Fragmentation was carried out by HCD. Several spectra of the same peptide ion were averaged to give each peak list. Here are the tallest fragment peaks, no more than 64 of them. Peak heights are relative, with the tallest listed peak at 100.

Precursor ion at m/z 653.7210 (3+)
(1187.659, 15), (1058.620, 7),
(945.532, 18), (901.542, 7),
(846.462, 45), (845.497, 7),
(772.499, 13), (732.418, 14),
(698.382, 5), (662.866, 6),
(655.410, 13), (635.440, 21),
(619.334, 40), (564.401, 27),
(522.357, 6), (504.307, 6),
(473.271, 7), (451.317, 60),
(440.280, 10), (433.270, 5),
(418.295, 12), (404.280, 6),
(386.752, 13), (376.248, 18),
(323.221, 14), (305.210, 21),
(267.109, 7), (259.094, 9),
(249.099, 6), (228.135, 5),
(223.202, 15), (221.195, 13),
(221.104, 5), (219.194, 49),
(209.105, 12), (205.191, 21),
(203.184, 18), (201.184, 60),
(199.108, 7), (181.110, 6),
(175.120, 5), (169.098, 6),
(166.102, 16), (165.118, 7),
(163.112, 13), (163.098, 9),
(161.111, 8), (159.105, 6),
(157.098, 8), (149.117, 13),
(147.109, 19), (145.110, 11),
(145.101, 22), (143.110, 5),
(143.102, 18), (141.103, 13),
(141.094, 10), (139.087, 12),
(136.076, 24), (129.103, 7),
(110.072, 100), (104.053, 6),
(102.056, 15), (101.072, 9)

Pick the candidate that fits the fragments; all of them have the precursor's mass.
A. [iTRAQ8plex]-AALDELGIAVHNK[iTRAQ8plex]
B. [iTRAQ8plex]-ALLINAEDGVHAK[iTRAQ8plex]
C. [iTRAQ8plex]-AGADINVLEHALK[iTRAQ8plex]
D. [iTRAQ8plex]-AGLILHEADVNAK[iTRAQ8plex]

C
For the b and y ions, the match counts are 2 for A, 3 for B, 17 for C and 6 for D.

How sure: 99%
Assignments: y1 (451.32) | y2 (564.40) | y3 (635.44) | y4 (772.50) | y4++ (386.75) | y5 (901.54) | b1 (376.25) | b2 (433.27) | b3 (504.31) | b4 (619.33) | b5 (732.42) | b6 (846.46) | b7 (945.53) | b8 (1058.62) | b9 (1187.66) | b10++ (662.87) | b11++ (698.38) | internal-HA-CO (181.11) | internal-HA (209.11) | internal-IN (228.14) | internal-EH-H2O (249.10) | internal-EH (267.11) | internal-INVL (440.28) | Imm-E (102.06) | Imm-H (110.07) | cleaved tag (305.21)